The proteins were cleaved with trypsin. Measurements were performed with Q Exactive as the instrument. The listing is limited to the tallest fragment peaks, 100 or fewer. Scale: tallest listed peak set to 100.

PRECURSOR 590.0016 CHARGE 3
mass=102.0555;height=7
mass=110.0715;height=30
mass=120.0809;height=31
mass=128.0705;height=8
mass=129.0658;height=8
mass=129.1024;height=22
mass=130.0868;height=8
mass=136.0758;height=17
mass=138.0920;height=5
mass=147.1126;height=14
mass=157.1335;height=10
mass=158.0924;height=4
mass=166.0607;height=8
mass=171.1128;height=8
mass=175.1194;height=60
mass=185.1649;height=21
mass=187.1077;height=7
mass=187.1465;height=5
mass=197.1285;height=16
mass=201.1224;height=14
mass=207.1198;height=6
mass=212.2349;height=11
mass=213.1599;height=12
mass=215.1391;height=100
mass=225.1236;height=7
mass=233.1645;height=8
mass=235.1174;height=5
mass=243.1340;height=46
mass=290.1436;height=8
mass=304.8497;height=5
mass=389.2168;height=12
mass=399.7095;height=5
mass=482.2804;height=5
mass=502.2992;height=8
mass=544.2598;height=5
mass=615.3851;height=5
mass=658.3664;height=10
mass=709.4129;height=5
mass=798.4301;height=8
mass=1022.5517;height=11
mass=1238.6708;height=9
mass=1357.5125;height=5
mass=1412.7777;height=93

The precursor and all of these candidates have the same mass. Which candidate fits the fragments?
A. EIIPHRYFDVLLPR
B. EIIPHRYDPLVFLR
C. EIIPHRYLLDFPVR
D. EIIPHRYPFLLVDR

It is D, EIIPHRYPFLLVDR. The matched b and y ions number 5 for A, 5 for B, 5 for C and 8 for D.

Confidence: almost certain
Peaks accounted for:
102.0555: a1
110.0715: immonium H
120.0809: immonium F
136.0758: immonium Y
158.0924: y1-NH3
175.1194: y1
185.1649: internal LV-CO
213.1599: internal LV
215.1391: a2
225.1236: b2-H2O
235.1174: internal PH
243.1340: b2
290.1436: y2
389.2168: y3
502.2992: y4
615.3851: y5
658.3664: y10²⁺
1412.7777: y11